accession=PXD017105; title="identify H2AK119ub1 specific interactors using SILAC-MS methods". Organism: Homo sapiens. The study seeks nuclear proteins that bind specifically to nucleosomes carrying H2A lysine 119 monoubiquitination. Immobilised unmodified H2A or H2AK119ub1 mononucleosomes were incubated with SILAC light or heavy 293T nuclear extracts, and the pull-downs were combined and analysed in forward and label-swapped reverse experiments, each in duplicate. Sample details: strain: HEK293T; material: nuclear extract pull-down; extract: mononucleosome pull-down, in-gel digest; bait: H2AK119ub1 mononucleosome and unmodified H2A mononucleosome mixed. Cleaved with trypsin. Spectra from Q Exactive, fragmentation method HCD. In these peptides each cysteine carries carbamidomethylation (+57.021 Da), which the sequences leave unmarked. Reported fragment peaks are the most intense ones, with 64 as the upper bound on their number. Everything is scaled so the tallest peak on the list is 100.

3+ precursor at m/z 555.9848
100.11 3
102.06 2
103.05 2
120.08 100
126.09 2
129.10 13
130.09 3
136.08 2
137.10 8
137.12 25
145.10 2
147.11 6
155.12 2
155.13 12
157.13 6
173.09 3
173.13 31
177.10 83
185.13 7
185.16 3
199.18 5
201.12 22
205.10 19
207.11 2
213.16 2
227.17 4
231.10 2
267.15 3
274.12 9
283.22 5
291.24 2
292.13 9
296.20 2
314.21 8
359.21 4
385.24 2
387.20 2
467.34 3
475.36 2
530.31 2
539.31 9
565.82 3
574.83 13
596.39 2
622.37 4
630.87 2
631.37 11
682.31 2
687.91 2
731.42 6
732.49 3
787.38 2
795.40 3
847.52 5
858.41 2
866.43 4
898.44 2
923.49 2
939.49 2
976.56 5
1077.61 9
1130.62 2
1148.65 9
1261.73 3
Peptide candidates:
#1 QYILATGTYKPRVR - very likely
Mods: none; Calculated mass: 1664.9362 Da; Precursor mass error: -2.2 ppm; Share of listed intensity explained: 17%; Bonds covered: 5 of 13; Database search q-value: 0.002; Protein: Nucleolar protein 10 (NOL10, Q9BSC4); Species: Homo sapiens; Order not shown by the fragments: Q1-Y2, G7-R14
Assigned peaks:
mz,ion
136.08,Imm-Y
274.12,b2-H2O
292.13,b2
387.20,b3-H2O
539.31,y9++
565.82,y10-H2O++
574.83,y10++
622.37,y11-H2O++
631.37,y11++
687.91,y12++
976.56,y8
1077.61,y9
1148.65,y10
1261.73,y11